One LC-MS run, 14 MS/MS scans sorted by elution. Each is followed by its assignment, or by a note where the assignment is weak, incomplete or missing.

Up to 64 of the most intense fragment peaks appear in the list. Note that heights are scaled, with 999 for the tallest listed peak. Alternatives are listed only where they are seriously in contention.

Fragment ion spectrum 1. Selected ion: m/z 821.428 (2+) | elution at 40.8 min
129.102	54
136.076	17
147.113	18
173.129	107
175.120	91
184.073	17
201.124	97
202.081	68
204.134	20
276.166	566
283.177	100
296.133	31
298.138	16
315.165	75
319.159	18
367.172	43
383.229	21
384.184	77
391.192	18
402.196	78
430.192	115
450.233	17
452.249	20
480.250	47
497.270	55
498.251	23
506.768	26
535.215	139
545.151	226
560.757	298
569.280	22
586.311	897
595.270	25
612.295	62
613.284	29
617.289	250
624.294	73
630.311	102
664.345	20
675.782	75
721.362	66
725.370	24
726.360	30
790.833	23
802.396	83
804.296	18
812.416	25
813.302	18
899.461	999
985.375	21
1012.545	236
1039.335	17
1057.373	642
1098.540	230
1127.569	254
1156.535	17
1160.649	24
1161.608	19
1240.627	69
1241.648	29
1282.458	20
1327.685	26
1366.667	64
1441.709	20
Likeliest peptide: SLNSLDLPGKPEDTR, probability 0.99
Ions assigned:
| m/z | ion |
|---|---|
| 173.129 | a2 |
| 175.120 | y1 |
| 184.073 | internal-NS-H2O |
| 201.124 | b2 |
| 202.081 | internal-NS |
| 276.166 | y2 |
| 283.177 | internal-PGK |
| 298.138 | b3-NH3 |
| 315.165 | b3 |
| 384.184 | b4-H2O |
| 391.192 | y3 |
| 402.196 | b4 |
| 430.192 | internal-NSLD |
| 450.233 | y8++ |
| 497.270 | b5-H2O |
| 498.251 | b5-NH3 |
| 506.768 | y9++ |
| 612.295 | b6-H2O |
| 613.284 | b6-NH3 |
| 617.289 | y5 |
| 624.294 | internal-PGKPED |
| 630.311 | b6 |
| 664.345 | y12++ |
| 721.362 | y13++ |
| 725.370 | b7-H2O |
| 726.360 | b7-NH3 |
| 802.396 | y7 |
| 812.416 | prec-H2O++ |
| 899.461 | y8 |
| 1012.545 | y9 |
| 1127.569 | y10 |
| 1327.685 | y12 |
| 1366.667 | b13 |
| 1441.709 | y13 |

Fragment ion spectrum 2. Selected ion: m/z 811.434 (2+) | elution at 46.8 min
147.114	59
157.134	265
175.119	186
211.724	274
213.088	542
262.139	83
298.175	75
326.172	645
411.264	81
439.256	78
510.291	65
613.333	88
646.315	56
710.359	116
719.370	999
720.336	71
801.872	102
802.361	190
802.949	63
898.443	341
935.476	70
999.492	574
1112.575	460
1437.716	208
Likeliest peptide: AIPDILTSGNHGAIDK, probability 0.90
Ions assigned:
| m/z | ion |
|---|---|
| 147.114 | y1 |
| 157.134 | a2 |
| 213.088 | internal-PD |
| 262.139 | y2 |
| 326.172 | internal-IPD |
| 439.256 | internal-IPDI |
| 510.291 | b5 |
| 613.333 | y12++ |
| 710.359 | y14-H2O++ |
| 719.370 | y14++ |
| 898.443 | y9 |
| 999.492 | y10 |
| 1112.575 | y11 |
| 1437.716 | y14 |

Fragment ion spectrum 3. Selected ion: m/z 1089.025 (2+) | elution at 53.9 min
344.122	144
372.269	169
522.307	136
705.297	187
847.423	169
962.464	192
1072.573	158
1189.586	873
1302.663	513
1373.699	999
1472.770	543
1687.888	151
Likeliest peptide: GGNDFDVVAINIDTGSDDKPK, probability 0.90
Ions assigned:
| m/z | ion |
|---|---|
| 344.122 | b4 |
| 847.423 | y8 |
| 1189.586 | y11 |
| 1302.663 | y12 |
| 1373.699 | y13 |
| 1472.770 | y14 |

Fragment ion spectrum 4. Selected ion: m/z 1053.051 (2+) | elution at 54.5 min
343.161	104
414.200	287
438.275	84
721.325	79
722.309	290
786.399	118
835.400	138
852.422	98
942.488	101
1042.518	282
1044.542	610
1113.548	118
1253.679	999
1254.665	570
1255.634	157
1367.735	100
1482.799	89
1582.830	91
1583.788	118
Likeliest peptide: QLGSHTDIPLTPEEAVLER, probability 0.60
Ions assigned:
| m/z | ion |
|---|---|
| 721.325 | b7-H2O |
| 722.309 | b7-NH3 |
| 786.399 | b15-H2O++ |
| 835.400 | b8-NH3 |
| 852.422 | b8 |
| 942.488 | y8 |
| 1044.542 | prec-NH3++ |
| 1253.679 | y11 |
| 1582.830 | y14 |

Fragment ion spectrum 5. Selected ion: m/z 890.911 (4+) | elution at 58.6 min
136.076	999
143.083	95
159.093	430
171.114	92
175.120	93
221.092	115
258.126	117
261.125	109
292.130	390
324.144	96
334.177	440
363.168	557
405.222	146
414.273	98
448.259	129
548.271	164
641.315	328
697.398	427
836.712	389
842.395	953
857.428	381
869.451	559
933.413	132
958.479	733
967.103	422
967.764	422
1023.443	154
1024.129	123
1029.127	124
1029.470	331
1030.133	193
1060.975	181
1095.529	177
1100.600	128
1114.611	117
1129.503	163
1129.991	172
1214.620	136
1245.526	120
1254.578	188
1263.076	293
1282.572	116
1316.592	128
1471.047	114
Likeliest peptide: IGYAAWTSADPGLHYNTTMNDWHTC[+57.0215]PSAGPIR, probability 0.90
Ions assigned:
| m/z | ion |
|---|---|
| 136.076 | imm. Y |
| 143.083 | internal-AA |
| 159.093 | imm. W |
| 171.114 | b2 |
| 175.120 | y1 |
| 221.092 | internal-GY |
| 258.126 | internal-AW |
| 292.130 | internal-GYA |
| 324.144 | internal-WH |
| 334.177 | b3 |
| 363.168 | internal-GYAA |
| 405.222 | internal-PGLH |
| 548.271 | y10++ |
| 641.315 | y11++ |
| 697.398 | y7 |
| 842.395 | y22+++ |
| 857.428 | y8 |
| 933.413 | y25+++ |
| 958.479 | y9 |
| 967.103 | y26+++ |
| 1029.127 | y27+++ |
| 1029.470 | y27+++ iso1 |
| 1060.975 | y18++ |
| 1095.529 | y10 |
| 1129.503 | y19++ |
| 1254.578 | y22-NH3++ |
| 1263.076 | y22++ |

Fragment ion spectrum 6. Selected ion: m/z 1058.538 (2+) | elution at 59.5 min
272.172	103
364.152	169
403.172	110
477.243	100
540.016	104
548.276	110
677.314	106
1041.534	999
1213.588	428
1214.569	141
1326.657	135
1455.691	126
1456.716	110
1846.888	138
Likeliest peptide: AIYEAIELGDPEQAGIAAER, probability 0.90
Ions assigned:
| m/z | ion |
|---|---|
| 364.152 | internal-YEA |
| 477.243 | b4 |
| 548.276 | b5 |
| 1041.534 | y10 |
| 1213.588 | y12 |
| 1326.657 | y13 |
| 1455.691 | y14 |

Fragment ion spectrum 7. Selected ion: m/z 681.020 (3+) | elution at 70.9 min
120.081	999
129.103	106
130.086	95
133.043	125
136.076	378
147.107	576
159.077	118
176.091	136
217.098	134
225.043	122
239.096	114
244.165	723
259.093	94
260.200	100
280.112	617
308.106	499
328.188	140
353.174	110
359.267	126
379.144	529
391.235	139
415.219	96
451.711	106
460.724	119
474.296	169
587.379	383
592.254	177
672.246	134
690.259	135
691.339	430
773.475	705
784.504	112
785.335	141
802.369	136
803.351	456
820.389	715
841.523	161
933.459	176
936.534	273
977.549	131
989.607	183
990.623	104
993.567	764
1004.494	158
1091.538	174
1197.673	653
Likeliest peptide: C[+57.0215]FAVNLGTGQGYSVLDVIK, probability 0.99
Ions assigned:
| m/z | ion |
|---|---|
| 120.081 | imm. F |
| 129.103 | y1-H2O |
| 130.086 | y1-NH3 |
| 133.043 | a1 |
| 136.076 | imm. Y |
| 159.077 | internal-GT |
| 260.200 | y2 |
| 280.112 | a2 |
| 308.106 | b2 |
| 328.188 | internal-VLD |
| 359.267 | y3 |
| 379.144 | b3 |
| 415.219 | internal-SVLD |
| 474.296 | y4 |
| 587.379 | y5 |
| 592.254 | b5 |
| 773.475 | y7 |
| 936.534 | y8 |
| 993.567 | y9 |

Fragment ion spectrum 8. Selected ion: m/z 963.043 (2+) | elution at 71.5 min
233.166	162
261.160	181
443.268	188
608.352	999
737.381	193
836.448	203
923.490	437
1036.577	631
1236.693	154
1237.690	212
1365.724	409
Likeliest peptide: FLLSVESILSVEPGAHVK, probability 0.90
Ions assigned:
| m/z | ion |
|---|---|
| 233.166 | a2 |
| 261.160 | b2 |
| 443.268 | b4-H2O |
| 608.352 | y6 |
| 737.381 | y7 |
| 836.448 | y8 |
| 923.490 | y9 |
| 1036.577 | y10 |
| 1236.693 | y12 |
| 1237.690 | y12 iso1 |
| 1365.724 | y13 |

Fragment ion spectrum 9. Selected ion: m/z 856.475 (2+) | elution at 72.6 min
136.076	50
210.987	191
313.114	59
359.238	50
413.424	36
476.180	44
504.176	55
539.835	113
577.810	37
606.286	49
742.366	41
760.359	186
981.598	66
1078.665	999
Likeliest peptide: YNGDAIPPILALDIAR, probability 0.60
Ions assigned:
| m/z | ion |
|---|---|
| 136.076 | imm. Y |
| 359.238 | y3 |
| 504.176 | b5-NH3 |
| 539.835 | y10++ |
| 981.598 | y9 |
| 1078.665 | y10 |

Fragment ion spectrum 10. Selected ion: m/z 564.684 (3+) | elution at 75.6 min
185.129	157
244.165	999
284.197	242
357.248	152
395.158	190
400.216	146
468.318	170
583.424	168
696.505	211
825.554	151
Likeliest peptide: IAVLEQDVQILLLPK, probability 0.90
Ions assigned:
| m/z | ion |
|---|---|
| 185.129 | b2 |
| 244.165 | y2 |
| 284.197 | b3 |
| 357.248 | y3 |
| 468.318 | internal-QILL |
| 583.424 | y5 |
| 696.505 | y6 |

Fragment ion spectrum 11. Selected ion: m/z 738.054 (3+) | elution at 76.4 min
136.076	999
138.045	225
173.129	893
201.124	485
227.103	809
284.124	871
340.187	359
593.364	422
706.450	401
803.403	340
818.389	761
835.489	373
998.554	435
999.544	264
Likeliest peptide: TVYDPEIPADIYELGLIYK, probability 0.90
Ions assigned:
| m/z | ion |
|---|---|
| 136.076 | imm. Y |
| 173.129 | a2 |
| 201.124 | b2 |
| 227.103 | internal-PE |
| 284.124 | internal-PAD |
| 340.187 | internal-PEI |
| 593.364 | y5 |
| 706.450 | y6 |
| 818.389 | b7 |
| 835.489 | y7 |
| 998.554 | y8 |

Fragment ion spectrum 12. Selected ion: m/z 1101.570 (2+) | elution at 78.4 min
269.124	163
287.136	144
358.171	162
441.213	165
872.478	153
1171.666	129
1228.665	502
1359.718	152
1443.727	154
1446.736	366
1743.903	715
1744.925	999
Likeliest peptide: ATNATPSLSMGPVLFLWDGPK, probability 0.90
Ions assigned:
| m/z | ion |
|---|---|
| 269.124 | b3-H2O |
| 287.136 | b3 |
| 358.171 | b4 |
| 441.213 | b5-H2O |
| 872.478 | y16++ |
| 1171.666 | y10 |
| 1228.665 | y11 |
| 1359.718 | y12 |
| 1446.736 | y13 |
| 1743.903 | y16 |

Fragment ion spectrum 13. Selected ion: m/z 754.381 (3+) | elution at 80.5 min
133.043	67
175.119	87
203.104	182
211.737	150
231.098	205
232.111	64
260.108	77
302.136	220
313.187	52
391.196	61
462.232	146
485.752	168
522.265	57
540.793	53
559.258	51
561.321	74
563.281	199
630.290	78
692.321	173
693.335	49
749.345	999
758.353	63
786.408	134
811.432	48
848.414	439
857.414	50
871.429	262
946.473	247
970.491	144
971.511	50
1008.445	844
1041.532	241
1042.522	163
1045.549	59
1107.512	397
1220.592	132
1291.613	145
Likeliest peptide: TEAAWAAGLVAIVC[+57.0215]VGETASER, probability 0.99
Ions assigned:
| m/z | ion |
|---|---|
| 133.043 | imm. C(cam) |
| 175.119 | y1 |
| 203.104 | a2 |
| 231.098 | b2 |
| 232.111 | internal-VC[+57.0215]-CO |
| 260.108 | internal-VC[+57.0215] |
| 302.136 | b3 |
| 313.187 | internal-AAGL |
| 391.196 | y3 |
| 462.232 | y4 |
| 559.258 | b5 |
| 563.281 | y5 |
| 630.290 | b6 |
| 692.321 | y6 |
| 749.345 | y7 |
| 758.353 | b8 |
| 848.414 | y8 |
| 871.429 | b9 |
| 1008.445 | y9 |
| 1041.532 | b11 |
| 1107.512 | y10 |
| 1220.592 | y11 |

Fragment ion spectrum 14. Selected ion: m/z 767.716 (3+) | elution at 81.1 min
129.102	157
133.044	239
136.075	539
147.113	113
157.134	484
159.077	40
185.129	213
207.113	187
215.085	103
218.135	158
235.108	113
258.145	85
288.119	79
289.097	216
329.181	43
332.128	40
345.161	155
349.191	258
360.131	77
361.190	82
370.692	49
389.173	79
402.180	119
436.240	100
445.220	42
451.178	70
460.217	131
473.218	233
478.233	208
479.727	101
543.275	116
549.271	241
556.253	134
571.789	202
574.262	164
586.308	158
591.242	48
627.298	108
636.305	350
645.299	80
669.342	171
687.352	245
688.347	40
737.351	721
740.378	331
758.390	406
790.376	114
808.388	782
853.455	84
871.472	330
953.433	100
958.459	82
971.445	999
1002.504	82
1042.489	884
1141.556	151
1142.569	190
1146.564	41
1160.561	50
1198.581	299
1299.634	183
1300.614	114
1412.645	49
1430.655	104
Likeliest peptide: AIC[+57.0215]GALTAIMTGVAYATSAEMAK, probability 0.99
Ions assigned:
| m/z | ion |
|---|---|
| 129.102 | y1-H2O |
| 133.044 | imm. C(cam) |
| 136.075 | imm. Y |
| 147.113 | y1 |
| 157.134 | a2 |
| 159.077 | internal-TG |
| 185.129 | b2 |
| 207.113 | internal-AY-CO |
| 235.108 | internal-AY |
| 258.145 | internal-TGV |
| 288.119 | internal-SAE |
| 289.097 | internal-C[+57.0215]GA |
| 329.181 | internal-TGVA |
| 332.128 | internal-AEM |
| 345.161 | b3 |
| 349.191 | y3 |
| 402.180 | b4 |
| 445.220 | a5 |
| 460.217 | y4-H2O |
| 473.218 | b5 |
| 478.233 | y4 |
| 549.271 | y5 |
| 586.308 | b6 |
| 636.305 | y6 |
| 669.342 | b7-H2O |
| 687.352 | b7 |
| 737.351 | y7 |
| 740.378 | b8-H2O |
| 758.390 | b8 |
| 790.376 | y8-H2O |
| 808.388 | y8 |
| 853.455 | b9-H2O |
| 871.472 | b9 |
| 953.433 | y9-H2O |
| 971.445 | y9 |
| 1002.504 | b10 |
| 1042.489 | y10 |
| 1141.556 | y11 |
| 1142.569 | b12-H2O |
| 1198.581 | y12 |
| 1299.634 | y13 |
| 1412.645 | y14-H2O |
| 1430.655 | y14 |

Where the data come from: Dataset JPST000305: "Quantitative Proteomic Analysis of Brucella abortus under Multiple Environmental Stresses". Origin (species): Brucella abortus. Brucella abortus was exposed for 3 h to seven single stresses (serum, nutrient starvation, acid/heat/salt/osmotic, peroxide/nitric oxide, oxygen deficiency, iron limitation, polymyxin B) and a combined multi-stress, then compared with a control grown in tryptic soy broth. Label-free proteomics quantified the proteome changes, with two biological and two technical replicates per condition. Sample conditions: strain: 104-M; material: cells. Digestion protease: trypsin. Measurements were performed with Q Exactive as the instrument.